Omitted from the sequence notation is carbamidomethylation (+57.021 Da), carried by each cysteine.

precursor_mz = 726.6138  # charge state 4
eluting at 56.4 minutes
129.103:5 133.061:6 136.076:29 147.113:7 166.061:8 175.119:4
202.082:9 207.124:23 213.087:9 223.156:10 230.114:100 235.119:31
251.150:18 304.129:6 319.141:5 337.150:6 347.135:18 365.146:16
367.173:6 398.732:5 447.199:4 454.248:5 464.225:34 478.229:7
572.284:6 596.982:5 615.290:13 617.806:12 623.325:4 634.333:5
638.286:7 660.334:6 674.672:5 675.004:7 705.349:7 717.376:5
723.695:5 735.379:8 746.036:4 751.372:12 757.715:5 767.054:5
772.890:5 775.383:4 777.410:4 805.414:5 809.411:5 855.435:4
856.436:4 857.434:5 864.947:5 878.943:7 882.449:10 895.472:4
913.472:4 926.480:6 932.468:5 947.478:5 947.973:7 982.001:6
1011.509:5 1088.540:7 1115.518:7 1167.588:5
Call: [Carbamyl]-ASYIHLQGSDLRPQFHQFTAVPHPN
Est. probability: 0.99
Elemental formula: C131H191N39O37
Calculated mass: 2902.4263 Da
Mass error: -0.1 ppm
Intensity explained: 74%
Protein: Serine/threonine-protein phosphatase 5 (PPP5C, P53041)
Location: 459-483
Precursor neutral mass: 2902.426 Da
Ion assignments: 133.061: y1 | 136.076: Y immonium | 202.082: b2 | 207.124: int(PH-CO) | 213.087: y2-NH3 | 223.156: int(IH-CO) | 230.114: y2 | 235.119: int(PH) | 251.150: int(IH) | 337.150: a3 | 347.135: b3-H2O | 365.146: b3 | 367.173: y3 | 447.199: y4-NH3 | 464.225: y4 | 478.229: b4 | 596.982: y15+++ | 615.290: b5 | 634.333: y6 | 674.672: b17+++ | 675.004: b17+++ 13C | 717.376: y7-H2O | 723.695: b18+++ | 735.379: y7 | 751.372: y13-H2O++ | 805.414: b14++ | 809.411: y21+++ | 856.436: b7 | 878.943: b15++ | 882.449: y8 | 947.478: b16++ | 947.973: b16++ 13C | 1011.509: b17++ | 1088.540: y19++ | 1115.518: b10

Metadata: Organism(s): Homo sapiens. The sample: clinical group: histologically normal; time: adult; material: CD4+ T cells; extract: basic reversed-phase peptide fractionation; method: basic reversed-phase fractionation, LTQ Orbitrap Elite; fraction: 13. Peptides were fragmented with HCD.